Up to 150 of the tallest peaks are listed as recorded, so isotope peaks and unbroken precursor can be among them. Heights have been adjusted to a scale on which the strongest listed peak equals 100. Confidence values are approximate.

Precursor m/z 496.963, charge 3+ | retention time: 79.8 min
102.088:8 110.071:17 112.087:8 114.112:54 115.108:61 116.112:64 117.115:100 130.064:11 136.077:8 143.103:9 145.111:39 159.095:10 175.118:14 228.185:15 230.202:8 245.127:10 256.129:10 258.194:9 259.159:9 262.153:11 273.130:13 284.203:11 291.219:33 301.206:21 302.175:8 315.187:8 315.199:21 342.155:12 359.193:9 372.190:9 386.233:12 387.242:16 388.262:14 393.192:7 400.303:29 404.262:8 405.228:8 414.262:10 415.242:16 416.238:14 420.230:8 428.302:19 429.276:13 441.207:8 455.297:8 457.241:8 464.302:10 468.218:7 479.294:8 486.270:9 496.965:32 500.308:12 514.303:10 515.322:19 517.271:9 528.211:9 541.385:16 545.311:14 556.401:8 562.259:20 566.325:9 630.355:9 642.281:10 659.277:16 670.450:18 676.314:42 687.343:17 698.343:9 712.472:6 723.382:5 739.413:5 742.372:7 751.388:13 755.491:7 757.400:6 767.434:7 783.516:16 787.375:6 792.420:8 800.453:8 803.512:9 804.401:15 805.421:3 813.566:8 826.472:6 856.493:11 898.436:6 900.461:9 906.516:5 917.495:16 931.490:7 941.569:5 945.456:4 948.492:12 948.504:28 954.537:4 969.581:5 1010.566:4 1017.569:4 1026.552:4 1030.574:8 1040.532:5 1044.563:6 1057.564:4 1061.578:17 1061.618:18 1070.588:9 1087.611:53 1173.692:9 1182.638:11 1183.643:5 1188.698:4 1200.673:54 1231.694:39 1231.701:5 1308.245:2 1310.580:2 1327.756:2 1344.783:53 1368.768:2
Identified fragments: 175.118 [y1 +R] | 262.153 [y2 +S] | 676.314 [y5 +NWN] | 948.504 [y6 +K[iTRAQ4plex]] | 1061.578 [y7 +I] | 1231.694 [y9 +GI] | 258.194 [b1 +[iTRAQ4plex]-L] | 428.302 [b3 +GI] | 541.385 [b4 +I] | 813.566 [b5 +K[iTRAQ4plex]] | 245.127 [y2-NH3] | 273.130 [y4-NH3++] | 659.277 [y5-NH3] | 931.490 [y6-NH3] | 1044.563 [y7-NH3] | 230.202 [a1] | 400.303 [a3] | 496.965 [p+++] | 112.087 [imm R-NH3] | 145.111 [cleaved tag] | 114.112 [tag reporter] | 115.108 [tag reporter] | 116.112 [tag reporter] | 117.115 [tag reporter]
Best hit: [iTRAQ4plex]-LGIIK[iTRAQ4plex]NWNSR, probability 99%
Calculated monoisotopic mass: 1487.8816 Da
Share of listed intensity explained: 38%
Bond coverage: 6 of 9
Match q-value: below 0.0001
Order not shown by the fragments: G2-I3, N6-N8

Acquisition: organism=Acidithiobacillus ferrooxidans ATCC 53993. Sample conditions: strain: ATCC 53993; material: cells; itraq mix: control (114), adapted to 100 mM CdSO4 (115), 60 min shock in 75 mM CdSO4 (116). The digest was prepared with trypsin. The instrument was TripleTOF 5600.